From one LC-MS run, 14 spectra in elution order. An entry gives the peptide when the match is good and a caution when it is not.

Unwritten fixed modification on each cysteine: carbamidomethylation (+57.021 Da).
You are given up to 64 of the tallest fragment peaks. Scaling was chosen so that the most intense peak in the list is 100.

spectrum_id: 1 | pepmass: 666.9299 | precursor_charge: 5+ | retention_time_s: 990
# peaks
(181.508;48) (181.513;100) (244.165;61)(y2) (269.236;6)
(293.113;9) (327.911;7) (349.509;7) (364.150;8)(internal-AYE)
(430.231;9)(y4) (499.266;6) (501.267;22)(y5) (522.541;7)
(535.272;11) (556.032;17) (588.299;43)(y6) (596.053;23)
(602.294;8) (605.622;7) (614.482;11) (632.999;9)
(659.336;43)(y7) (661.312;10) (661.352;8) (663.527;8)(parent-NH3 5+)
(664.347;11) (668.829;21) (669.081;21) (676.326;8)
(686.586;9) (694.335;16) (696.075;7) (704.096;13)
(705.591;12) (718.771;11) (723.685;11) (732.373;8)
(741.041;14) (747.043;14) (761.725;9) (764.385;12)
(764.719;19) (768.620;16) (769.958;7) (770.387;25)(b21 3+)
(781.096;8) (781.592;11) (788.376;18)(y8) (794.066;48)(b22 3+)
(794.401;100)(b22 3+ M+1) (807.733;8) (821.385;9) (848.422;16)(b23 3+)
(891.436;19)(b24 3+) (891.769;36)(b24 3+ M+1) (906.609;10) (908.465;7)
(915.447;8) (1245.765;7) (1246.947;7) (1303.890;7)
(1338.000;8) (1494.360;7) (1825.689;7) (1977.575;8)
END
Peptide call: VLHDPLLAEHYVGLHHSAM(ox)TAAYEASAADPK
Estimated confidence: 90%
PTMs: oxidation on M19

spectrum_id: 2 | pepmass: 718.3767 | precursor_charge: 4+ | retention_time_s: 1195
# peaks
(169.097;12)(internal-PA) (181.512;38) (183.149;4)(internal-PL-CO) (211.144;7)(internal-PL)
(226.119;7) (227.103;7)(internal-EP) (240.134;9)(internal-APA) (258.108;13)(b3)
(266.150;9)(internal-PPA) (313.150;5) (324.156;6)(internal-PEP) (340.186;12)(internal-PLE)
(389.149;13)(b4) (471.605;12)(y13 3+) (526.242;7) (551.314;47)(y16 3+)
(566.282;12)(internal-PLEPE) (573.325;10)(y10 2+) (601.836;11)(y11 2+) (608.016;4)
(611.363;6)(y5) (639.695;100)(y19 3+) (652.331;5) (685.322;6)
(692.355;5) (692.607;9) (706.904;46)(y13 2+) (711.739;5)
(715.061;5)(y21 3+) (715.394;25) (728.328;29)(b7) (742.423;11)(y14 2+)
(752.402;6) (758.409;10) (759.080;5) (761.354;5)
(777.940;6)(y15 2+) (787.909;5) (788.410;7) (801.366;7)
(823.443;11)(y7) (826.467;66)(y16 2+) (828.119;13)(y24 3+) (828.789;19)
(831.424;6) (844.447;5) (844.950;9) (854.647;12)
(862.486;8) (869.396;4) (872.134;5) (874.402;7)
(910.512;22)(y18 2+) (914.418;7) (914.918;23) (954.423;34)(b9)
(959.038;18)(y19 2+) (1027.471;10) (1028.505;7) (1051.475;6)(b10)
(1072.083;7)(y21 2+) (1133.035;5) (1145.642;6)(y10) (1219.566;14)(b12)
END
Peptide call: AGEMPLEPEPPAPAAPLGPPKPDHSVLR
Estimated confidence: 90%
PTMs: none

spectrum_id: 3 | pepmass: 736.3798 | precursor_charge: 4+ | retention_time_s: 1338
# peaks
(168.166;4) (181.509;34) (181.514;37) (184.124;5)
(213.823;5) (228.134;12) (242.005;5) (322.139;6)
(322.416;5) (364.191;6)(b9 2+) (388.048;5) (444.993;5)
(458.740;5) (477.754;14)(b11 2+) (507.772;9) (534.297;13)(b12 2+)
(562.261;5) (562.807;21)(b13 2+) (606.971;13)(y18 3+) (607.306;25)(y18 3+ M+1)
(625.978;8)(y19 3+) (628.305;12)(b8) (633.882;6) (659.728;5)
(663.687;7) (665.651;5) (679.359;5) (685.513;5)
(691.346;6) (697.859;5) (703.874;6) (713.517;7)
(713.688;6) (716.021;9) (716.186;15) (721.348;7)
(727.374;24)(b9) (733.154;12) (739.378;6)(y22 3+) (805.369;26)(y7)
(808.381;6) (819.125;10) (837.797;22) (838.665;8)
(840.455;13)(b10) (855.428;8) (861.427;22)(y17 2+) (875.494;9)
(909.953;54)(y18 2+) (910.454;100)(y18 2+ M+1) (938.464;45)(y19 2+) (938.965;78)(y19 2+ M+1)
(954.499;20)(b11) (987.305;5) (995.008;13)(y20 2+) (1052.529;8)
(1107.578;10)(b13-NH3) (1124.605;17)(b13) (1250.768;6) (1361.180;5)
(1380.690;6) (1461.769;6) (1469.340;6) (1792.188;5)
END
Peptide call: KGGAGGAEVLNLGPPSSAPHGALVPSMSPMR
Estimated confidence: 90%
PTMs: none

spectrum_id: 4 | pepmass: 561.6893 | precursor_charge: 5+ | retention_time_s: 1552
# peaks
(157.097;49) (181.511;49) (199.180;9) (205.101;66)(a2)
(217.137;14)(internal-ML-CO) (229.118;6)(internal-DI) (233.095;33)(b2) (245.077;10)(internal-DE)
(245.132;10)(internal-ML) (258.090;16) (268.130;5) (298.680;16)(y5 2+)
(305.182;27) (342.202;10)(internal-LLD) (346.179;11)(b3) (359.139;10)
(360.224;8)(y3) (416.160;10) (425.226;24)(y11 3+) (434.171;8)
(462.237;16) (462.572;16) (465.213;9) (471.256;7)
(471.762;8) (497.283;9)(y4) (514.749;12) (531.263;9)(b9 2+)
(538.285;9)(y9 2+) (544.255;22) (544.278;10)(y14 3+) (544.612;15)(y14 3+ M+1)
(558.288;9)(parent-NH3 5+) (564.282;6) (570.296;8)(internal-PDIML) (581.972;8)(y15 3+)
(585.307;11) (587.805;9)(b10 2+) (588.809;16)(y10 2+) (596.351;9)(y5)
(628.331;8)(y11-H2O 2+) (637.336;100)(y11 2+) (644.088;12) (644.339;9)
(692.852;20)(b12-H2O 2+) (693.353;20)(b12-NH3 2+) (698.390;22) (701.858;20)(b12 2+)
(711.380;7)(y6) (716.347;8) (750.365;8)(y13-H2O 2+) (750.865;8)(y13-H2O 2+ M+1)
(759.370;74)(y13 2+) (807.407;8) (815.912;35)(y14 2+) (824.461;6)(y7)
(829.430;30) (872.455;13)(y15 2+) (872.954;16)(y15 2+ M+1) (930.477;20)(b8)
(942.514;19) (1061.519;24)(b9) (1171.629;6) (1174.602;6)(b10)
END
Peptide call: TMLMKPDIMLLDEPTNHLDVHNVK
Estimated confidence: 99%
PTMs: none

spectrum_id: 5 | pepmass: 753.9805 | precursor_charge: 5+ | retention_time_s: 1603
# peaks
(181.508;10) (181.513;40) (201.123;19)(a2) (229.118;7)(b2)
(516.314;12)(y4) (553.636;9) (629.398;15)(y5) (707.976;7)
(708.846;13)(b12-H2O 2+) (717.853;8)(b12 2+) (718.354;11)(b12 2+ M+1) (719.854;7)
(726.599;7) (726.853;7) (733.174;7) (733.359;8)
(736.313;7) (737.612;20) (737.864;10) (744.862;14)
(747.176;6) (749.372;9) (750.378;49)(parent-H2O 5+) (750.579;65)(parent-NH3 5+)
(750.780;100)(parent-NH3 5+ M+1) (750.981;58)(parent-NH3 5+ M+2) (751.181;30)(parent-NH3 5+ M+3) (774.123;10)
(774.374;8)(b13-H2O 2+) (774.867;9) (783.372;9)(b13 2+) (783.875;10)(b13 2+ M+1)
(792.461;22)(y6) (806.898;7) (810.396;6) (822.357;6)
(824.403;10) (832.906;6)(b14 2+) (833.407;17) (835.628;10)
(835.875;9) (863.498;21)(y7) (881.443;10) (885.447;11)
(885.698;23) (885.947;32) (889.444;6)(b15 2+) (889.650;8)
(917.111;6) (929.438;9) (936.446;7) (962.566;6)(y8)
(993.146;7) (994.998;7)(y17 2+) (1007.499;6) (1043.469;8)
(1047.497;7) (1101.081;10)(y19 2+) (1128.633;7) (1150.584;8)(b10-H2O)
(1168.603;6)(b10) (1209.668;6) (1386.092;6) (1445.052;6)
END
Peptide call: EVVEIRNEAQHEMVLSDESEHDKVVAYLQQLK
Estimated confidence: 90%
PTMs: none

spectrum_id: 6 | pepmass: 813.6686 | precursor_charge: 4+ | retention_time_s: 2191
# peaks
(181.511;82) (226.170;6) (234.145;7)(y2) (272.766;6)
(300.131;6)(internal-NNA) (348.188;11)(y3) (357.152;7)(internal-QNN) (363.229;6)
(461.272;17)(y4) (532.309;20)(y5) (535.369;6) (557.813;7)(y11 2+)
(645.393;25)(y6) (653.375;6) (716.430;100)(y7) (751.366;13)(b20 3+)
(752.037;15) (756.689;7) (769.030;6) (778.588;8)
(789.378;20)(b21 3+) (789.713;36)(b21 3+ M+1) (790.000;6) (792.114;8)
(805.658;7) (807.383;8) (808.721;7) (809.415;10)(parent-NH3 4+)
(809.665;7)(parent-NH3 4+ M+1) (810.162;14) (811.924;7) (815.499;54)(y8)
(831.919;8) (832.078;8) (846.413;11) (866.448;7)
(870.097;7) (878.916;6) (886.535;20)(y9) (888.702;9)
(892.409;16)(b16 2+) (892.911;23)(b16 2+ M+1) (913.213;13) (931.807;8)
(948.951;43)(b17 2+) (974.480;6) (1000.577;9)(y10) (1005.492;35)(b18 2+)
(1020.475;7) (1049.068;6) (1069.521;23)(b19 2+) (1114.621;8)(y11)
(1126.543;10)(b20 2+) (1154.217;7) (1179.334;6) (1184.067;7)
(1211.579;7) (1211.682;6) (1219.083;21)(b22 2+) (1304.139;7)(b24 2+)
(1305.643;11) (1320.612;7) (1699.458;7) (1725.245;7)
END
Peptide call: VAVEMVTEARDHDQMALIQNNAVALALNSK
Estimated confidence: 90%
PTMs: none

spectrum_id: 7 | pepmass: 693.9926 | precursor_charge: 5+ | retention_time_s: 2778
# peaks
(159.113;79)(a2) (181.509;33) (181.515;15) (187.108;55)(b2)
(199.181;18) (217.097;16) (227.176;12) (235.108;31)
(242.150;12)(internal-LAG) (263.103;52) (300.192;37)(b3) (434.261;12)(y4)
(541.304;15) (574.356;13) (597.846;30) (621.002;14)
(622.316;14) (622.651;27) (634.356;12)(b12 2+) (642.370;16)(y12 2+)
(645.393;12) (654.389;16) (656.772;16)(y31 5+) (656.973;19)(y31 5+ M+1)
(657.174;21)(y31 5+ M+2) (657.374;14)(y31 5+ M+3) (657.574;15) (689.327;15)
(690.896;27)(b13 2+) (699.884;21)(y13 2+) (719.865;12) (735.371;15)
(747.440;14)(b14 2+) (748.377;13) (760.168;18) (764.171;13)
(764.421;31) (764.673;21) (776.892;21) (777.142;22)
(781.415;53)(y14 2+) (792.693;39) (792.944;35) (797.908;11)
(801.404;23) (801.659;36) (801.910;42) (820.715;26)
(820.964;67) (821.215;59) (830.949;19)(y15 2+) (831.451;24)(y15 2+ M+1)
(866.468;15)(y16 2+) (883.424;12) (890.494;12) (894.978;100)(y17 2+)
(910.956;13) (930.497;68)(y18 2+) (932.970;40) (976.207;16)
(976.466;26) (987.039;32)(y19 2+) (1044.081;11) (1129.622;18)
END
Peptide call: SVIIQEGLQKGNLLLAGAVYDLDTGKVHVSVTK
Estimated confidence: 90%
PTMs: none

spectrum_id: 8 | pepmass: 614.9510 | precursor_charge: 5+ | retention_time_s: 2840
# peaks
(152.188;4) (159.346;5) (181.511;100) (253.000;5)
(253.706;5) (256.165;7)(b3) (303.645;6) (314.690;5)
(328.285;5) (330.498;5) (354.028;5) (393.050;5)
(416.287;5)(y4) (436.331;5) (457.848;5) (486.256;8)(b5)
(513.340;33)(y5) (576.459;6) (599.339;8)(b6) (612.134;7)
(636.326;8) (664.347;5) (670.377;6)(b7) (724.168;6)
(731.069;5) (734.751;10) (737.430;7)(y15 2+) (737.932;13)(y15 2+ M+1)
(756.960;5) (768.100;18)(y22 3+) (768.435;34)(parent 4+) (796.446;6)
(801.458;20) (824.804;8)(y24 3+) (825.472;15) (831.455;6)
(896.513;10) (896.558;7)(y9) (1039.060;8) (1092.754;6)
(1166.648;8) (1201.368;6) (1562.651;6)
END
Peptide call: AALETLAVTLRTEVEGQGVHVGVVQPGLVK
Estimated confidence: 90%
PTMs: none

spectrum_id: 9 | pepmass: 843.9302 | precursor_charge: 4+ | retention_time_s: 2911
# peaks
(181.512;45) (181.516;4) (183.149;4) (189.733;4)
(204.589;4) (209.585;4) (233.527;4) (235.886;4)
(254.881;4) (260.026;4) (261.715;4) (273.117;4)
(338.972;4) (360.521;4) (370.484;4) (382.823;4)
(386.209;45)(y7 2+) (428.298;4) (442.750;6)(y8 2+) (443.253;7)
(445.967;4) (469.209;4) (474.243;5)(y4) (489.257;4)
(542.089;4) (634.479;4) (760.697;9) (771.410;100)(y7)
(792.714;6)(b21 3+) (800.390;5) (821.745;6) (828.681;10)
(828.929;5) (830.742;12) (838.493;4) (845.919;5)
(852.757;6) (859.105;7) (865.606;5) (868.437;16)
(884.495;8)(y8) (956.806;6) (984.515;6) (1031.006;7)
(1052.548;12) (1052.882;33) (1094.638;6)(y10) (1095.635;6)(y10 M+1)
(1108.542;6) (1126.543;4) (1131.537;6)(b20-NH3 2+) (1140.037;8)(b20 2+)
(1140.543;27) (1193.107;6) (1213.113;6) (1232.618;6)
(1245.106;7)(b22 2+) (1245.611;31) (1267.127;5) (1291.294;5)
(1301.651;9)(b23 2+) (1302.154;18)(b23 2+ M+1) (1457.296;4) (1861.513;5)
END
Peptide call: AM(ox)GFQDSDRVFTPDRLPLTDPLLPSIQGNR
Estimated confidence: 60%

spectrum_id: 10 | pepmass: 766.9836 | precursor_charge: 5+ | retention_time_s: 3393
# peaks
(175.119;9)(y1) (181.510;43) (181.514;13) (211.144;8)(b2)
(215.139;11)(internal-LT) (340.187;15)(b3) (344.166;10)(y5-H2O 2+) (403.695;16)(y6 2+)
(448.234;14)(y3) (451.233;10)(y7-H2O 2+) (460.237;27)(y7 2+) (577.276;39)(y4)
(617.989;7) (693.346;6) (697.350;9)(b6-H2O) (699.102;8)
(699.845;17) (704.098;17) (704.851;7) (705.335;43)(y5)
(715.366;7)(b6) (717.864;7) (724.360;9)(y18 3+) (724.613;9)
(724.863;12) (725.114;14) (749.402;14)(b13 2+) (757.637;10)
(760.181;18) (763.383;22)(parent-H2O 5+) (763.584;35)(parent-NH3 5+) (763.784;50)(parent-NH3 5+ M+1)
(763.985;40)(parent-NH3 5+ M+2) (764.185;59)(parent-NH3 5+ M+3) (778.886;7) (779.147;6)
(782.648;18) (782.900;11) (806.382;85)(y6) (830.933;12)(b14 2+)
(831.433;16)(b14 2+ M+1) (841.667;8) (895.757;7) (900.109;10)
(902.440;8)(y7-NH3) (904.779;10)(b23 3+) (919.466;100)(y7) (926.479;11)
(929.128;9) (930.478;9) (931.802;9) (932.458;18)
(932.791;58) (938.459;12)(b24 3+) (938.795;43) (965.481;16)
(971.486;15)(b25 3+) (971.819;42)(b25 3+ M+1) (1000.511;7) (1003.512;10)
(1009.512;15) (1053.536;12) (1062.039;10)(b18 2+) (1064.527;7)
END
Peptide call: LPELFDVDAVIERYPTTYKESMNTVLTQECIR
Estimated confidence: 90%
PTMs: only the fixed ones

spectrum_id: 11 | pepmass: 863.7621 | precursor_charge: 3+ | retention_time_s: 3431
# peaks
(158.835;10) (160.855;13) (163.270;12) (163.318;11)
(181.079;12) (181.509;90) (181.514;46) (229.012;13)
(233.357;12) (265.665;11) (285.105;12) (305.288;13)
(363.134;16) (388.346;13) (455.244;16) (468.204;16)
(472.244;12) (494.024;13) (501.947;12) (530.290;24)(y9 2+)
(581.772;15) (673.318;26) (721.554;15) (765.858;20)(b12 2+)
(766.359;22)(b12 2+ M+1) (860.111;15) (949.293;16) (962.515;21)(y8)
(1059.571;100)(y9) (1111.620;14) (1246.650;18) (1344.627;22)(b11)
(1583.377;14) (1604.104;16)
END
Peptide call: RMPEIEALM(ox)QEWPPEVETFLK
Estimated confidence: 45%
Close rivals: RM(ox)PEIEALMQEWPPEVETFLK - 15%
Same sequence; the site is what is uncertain.

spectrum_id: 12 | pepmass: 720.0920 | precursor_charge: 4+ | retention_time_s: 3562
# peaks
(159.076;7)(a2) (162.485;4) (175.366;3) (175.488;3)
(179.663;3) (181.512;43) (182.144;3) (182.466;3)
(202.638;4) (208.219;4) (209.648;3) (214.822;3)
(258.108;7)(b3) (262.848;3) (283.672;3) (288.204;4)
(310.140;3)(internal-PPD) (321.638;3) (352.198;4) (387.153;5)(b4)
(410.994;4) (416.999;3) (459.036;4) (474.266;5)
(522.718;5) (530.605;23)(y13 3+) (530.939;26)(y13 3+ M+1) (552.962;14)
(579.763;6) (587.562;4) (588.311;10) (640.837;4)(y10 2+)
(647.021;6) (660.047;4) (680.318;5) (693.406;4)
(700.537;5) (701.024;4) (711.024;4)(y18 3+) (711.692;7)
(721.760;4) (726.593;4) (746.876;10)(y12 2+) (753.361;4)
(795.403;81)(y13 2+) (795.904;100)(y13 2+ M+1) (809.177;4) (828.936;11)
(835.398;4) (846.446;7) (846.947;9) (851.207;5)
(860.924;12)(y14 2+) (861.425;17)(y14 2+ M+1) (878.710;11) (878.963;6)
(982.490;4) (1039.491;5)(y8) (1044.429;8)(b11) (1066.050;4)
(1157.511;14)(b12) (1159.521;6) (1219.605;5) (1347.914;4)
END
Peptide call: DAAEMATGPAELMPPDLKDCIFEVTR
Estimated confidence: 90%
PTMs: only the fixed ones

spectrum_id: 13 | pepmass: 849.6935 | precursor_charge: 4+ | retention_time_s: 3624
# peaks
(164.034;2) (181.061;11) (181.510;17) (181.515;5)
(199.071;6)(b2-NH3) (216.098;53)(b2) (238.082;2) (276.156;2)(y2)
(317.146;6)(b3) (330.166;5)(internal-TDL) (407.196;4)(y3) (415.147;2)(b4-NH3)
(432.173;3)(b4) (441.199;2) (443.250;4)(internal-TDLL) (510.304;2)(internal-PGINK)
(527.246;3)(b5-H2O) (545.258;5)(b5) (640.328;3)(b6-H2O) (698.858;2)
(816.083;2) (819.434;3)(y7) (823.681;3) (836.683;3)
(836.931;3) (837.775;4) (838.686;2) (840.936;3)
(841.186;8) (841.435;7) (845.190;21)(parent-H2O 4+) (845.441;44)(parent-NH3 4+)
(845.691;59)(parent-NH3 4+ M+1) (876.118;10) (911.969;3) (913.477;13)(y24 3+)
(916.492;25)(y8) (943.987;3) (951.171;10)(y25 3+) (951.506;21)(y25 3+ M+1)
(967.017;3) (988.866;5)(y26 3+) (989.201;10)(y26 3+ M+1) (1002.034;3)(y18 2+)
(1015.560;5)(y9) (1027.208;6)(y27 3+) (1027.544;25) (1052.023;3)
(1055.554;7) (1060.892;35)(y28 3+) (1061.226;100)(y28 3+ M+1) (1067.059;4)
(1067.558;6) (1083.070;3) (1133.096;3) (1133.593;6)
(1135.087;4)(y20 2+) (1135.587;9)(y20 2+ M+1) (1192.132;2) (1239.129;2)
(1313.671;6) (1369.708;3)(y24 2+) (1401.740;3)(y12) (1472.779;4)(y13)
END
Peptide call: SQTDLLIDQLHEAFAQLAEEKVPGINKMEK
Estimated confidence: 90%
PTMs: none

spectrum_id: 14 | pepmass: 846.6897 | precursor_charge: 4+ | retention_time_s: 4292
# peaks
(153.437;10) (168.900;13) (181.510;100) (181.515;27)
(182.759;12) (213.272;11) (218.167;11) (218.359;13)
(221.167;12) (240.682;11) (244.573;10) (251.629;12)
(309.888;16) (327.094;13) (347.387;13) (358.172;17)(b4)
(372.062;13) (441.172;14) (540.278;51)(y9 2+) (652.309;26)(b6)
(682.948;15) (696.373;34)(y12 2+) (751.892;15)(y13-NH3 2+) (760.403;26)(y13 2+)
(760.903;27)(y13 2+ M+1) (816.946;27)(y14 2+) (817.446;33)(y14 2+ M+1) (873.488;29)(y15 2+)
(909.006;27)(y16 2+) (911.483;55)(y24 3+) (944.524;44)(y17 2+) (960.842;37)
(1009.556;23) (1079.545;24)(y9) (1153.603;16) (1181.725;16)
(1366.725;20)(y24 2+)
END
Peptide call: GSNVFFPDLDYLQAALLQGRVPPQELDQPR
Estimated confidence: 90%
PTMs: none

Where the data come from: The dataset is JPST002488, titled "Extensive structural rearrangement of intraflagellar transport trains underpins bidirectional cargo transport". Organism(s): Chlamydomonas reinhardtii. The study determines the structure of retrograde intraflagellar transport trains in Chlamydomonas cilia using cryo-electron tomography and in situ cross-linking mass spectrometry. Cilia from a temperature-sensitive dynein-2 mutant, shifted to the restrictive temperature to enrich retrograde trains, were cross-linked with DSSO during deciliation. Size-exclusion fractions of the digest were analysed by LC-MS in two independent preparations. Deciliated cilia cross-linked in situ with 1 mM DSSO, acetone precipitated, reduced, alkylated, digested with trypsin/LysC, C18 desalted, fractionated by Superdex 30 size exclusion chromatography; Orbitrap Eclipse LC-MS with FAIMS at several compensation voltages. Proteins were cut into peptides with trypsin. These spectra were measured on Orbitrap Eclipse.